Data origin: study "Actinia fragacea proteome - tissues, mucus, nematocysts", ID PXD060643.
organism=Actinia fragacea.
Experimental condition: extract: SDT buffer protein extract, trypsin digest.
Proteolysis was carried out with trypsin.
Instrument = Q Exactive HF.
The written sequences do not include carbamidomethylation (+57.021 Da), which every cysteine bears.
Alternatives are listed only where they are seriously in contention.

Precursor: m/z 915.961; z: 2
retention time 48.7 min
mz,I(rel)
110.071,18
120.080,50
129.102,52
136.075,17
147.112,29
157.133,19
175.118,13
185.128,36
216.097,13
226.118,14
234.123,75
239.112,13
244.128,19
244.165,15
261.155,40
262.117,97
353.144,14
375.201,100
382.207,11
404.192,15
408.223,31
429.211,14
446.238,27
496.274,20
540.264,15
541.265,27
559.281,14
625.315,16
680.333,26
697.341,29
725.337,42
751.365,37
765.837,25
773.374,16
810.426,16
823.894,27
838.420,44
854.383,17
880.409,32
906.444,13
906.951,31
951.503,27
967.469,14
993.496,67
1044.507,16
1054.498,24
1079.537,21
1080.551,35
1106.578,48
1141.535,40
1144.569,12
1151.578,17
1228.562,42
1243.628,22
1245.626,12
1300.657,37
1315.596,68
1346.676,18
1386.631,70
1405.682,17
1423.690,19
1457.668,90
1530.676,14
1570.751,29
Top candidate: ALTNMGHILEAGGSAFNK
Estimated confidence: 0.99
Other candidates: nothing close
Elemental formula: C79H127N23O25S
Monoisotopic mass: 1829.9094 Da
Cleavages seen: 12 of 17
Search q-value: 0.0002
Protein: 2-iminobutanoate/2-iminopropanoate deaminase-like isoform X2 (LOC116288938, A0A6P8HGF7)
Peptide ends: one end was not made by the enzyme
Explained peaks:
110.071 → Imm-H
120.080 → Imm-F
129.102 → y1-H2O
147.112 → y1
157.133 → a2
185.128 → b2
216.097 → int TN
234.123 → int FN-CO
244.128 → y2-NH3
261.155 → y2
262.117 → int FN
382.207 → b4-H2O
408.223 → y3
680.333 → y7
697.341 → a7
725.337 → b7
751.365 → y8
773.374 → y15++
810.426 → a8
823.894 → y16++
838.420 → b8
880.409 → y9
906.951 → p-H2O++
951.503 → b9
993.496 → y10
1080.551 → b10
1106.578 → y11
1151.578 → b11
1243.628 → y12
1300.657 → y13
1405.682 → b15-H2O
1423.690 → b15
1570.751 → b16